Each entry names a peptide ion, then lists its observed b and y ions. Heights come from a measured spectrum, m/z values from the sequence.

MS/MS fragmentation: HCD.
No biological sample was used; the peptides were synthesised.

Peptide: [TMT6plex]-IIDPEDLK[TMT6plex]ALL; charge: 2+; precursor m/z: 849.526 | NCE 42
343.254 100 b1
456.338 28 b2
571.365 99 b3
673.481 12 y4
691.918 10 b8 2+
727.437 5 b9 2+
783.979 1 b10 2+
786.565 14 y5
797.461 3 b5
901.592 4 y6
912.488 16 b6
1025.572 3 b7
1030.635 1 y7
1127.687 19 y8
1242.714 2 y9
1355.798 2 y10

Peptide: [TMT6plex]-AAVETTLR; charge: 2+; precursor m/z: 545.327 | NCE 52
175.119 100 y1
288.203 11 y2
301.207 46 b1
372.244 84 b2
389.251 5 y3
471.313 50 b3
490.298 9 y4
600.355 37 b4
619.341 2 y5
701.403 7 b5
718.409 1 y6
789.446 2 y7

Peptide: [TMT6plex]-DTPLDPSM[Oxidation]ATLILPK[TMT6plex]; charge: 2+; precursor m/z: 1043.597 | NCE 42
345.197 46 b1
376.276 25 y1
446.245 33 b2
473.328 100 y2
543.298 2 b3
586.413 15 y3
656.382 11 b4
699.497 1 y4
771.409 69 b5
812.581 2 y5
955.493 3 b7

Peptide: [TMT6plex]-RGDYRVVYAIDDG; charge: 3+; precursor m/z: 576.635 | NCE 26
191.066 48 y2
279.664 32 b3 2+
306.093 23 y3
419.177 5 y4
439.246 5 b5 2+
488.780 2 b6 2+
538.314 11 b7 2+
558.320 20 b3
619.846 20 b8 2+
655.364 98 b9 2+
711.906 75 b10 2+
769.420 100 b11 2+
826.933 14 b12 2+
1170.579 5 y10

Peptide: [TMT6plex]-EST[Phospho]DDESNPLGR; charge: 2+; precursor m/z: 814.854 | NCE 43
175.119 97 y1
232.140 29 y2
345.224 6 y3
359.213 100 b1
442.277 88 y4
446.245 21 b2
556.320 20 y5
643.352 52 y6
772.395 73 y7
857.313 6 b5
887.422 58 y8
1002.449 13 y9

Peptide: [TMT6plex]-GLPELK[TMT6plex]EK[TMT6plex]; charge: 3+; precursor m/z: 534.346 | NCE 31
287.192 14 b1
376.276 21 y1
400.276 47 b2
431.792 8 y3 2+
488.334 58 y4 2+
505.318 12 y2
548.860 12 b6 2+
552.855 2 y5 2+
601.381 100 y6 2+
613.381 20 b7 2+
626.371 29 b4
657.924 13 y7 2+
739.455 5 b5
862.576 3 y3
975.660 2 y4

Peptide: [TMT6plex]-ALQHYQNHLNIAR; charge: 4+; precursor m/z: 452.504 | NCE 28
175.119 12 y1
246.156 10 y2
293.687 5 y5 2+
301.207 10 b1
340.208 23 b4 2+
359.240 23 y3
362.217 6 y6 2+
407.882 20 b8 3+
414.291 26 b2
419.238 7 y7 2+
421.740 9 b5 2+
422.555 12 y10 3+
445.577 6 b9 3+
473.283 100 y4
483.267 9 y8 2+
483.591 14 b10 3+
485.769 13 b6 2+
542.350 56 b3
542.790 45 b7 2+
564.799 39 y9 2+
586.367 30 y5
611.320 44 b8 2+
633.329 19 y10 2+
679.409 11 b4
723.426 6 y6
837.469 6 y7
842.472 3 b5
965.528 2 y8
1084.574 3 b7

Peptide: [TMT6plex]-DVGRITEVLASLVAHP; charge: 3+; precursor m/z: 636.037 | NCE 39
116.071 7 y1
253.130 6 y2
324.167 1 y3
329.198 2 b4 2+
345.197 6 b1
500.785 6 b7 2+
501.287 4 b3
536.319 3 y5
550.319 10 b8 2+
606.861 18 b9 2+
642.380 35 b10 2+
685.896 100 b11 2+
742.438 40 b12 2+
791.972 19 b13 2+
827.490 7 b14 2+
1000.562 1 b7
1099.631 1 b8
1283.752 1 b10
1370.784 3 b11
1483.868 2 b12

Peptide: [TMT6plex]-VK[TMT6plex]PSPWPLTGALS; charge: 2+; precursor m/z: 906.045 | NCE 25
219.134 2 y2
329.239 4 b1
448.240 4 y5
577.360 17 b6 2+
625.887 3 b7 2+
658.377 22 y7
682.429 24 b8 2+
686.497 11 b2
732.953 39 b9 2+
741.930 1 y12 2+
761.463 23 b10 2+
796.982 100 b11 2+
853.524 93 b12 2+
870.581 5 b4
941.509 2 y9
1125.594 3 y11
1153.713 14 b6
1363.850 2 b8

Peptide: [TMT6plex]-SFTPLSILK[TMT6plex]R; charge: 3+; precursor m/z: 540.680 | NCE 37
175.119 61 y1
266.692 3 y2 2+
317.202 16 b1
323.234 6 y3 2+
379.776 7 y4 2+
423.292 6 y5 2+
464.271 25 b2
528.361 47 y7 2+
532.377 4 y2
565.318 100 b3
578.884 19 y8 2+
645.461 9 y3
652.419 28 y9 2+
723.460 57 b9 2+
758.545 4 y4
775.455 22 b5
862.487 34 b6
958.661 5 y6
975.571 12 b7
1055.714 38 y7
1088.655 6 b8
1156.761 4 y8

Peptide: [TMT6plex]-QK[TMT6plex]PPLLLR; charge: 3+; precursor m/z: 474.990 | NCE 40
175.119 100 y1
288.203 7 y2
306.216 2 y5 2+
354.742 2 y6 2+
358.247 85 b2 2+
401.287 9 y3
406.773 18 b3 2+
511.842 95 b5 2+
514.371 4 y4
533.371 20 y7 2+
568.384 31 b6 2+
611.424 21 y5
708.477 65 y6
715.487 9 b2
909.592 5 b4
1022.676 4 b5
1065.735 4 y7

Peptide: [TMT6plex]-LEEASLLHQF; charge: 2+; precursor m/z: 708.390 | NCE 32
166.086 5 y1
294.145 7 y2
343.254 4 b1
431.204 19 y3
472.297 3 b2
544.288 3 y4
561.821 24 b8 2+
601.339 7 b3
625.851 28 b9 2+
672.377 9 b4
759.409 38 b5
872.493 67 b6
985.577 100 b7
1073.526 1 y9
1122.636 8 b8

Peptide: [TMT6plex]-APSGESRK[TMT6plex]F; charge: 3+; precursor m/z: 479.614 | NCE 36
166.086 6 y1
301.207 52 b1
340.226 2 y3 2+
383.742 100 y4 2+
398.260 2 b2
448.264 1 y5 2+
457.748 9 b7 2+
476.774 2 y6 2+
485.292 17 b3
520.290 5 y7 2+
523.344 36 y2
542.314 36 b4
568.817 99 y8 2+
671.356 56 b5
758.388 5 b6
766.477 2 y4
914.489 3 b7
952.541 1 y6
1039.573 4 y7
1136.626 5 y8